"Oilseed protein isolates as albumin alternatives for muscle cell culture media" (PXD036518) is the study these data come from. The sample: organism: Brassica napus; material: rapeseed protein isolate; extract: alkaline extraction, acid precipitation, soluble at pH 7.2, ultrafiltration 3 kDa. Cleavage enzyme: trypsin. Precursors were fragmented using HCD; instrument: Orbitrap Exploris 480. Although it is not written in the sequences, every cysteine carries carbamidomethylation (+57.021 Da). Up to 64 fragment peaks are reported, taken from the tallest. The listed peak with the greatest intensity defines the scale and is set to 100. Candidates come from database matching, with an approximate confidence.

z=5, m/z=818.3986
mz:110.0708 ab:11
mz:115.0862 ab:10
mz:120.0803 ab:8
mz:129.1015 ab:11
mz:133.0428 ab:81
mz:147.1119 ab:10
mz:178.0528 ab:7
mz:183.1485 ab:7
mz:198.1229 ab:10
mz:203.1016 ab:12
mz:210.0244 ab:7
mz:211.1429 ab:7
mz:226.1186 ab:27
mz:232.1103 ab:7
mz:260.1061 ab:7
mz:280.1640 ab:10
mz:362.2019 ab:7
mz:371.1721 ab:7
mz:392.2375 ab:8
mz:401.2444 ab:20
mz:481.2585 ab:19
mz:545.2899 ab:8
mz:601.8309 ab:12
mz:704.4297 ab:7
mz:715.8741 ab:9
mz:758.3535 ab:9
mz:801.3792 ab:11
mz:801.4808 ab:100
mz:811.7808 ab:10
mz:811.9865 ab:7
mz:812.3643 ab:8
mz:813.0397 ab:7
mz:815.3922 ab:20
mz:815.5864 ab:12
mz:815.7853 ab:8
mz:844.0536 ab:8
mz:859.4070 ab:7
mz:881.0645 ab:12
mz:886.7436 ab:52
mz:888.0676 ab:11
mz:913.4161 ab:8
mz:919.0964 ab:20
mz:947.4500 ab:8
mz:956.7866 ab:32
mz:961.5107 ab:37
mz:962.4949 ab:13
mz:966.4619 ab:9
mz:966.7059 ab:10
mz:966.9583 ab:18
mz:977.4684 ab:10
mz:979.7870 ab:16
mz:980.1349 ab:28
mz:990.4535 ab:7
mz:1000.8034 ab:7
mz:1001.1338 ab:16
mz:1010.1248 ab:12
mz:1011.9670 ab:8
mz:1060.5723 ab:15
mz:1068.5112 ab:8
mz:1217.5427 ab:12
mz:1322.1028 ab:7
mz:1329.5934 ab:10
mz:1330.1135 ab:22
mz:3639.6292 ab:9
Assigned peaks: [(147.1119, "y1+"), (362.2019, "y4+"), (704.4297, "y7+"), (801.4808, "y8+"), (401.2444, "y8++"), (961.5107, "y9+"), (481.2585, "y9++"), (1060.5723, "y10+"), (715.8741, "y13++"), (977.4684, "y17++"), (545.2899, "b10++"), (601.8309, "b11++"), (1329.5934, "b22++"), (886.7436, "b22+++"), (919.0964, "b23+++"), (956.7866, "b24+++"), (1010.1248, "b25+++"), (129.1015, "y1-H2O+"), (392.2375, "y8-H2O++"), (183.1485, "int. PL-CO"), (198.1229, "int. PQ-CO"), (211.1429, "int. PL"), (226.1186, "int. PQ"), (232.1103, "int. CV-CO"), (260.1061, "int. CV"), (371.1721, "int. PLC"), (110.0708, "immonium H"), (133.0428, "immonium C(cam)")]
Best candidate: SQGPQQRPPLLQQCCNELHQEEPLCVCPTLKGASK - 90%
Mods: only the fixed ones
Molecular formula: C170H279N53O56S4
Calculated monoisotopic mass: 4086.9496 Da
Precursor mass error: +1.7 ppm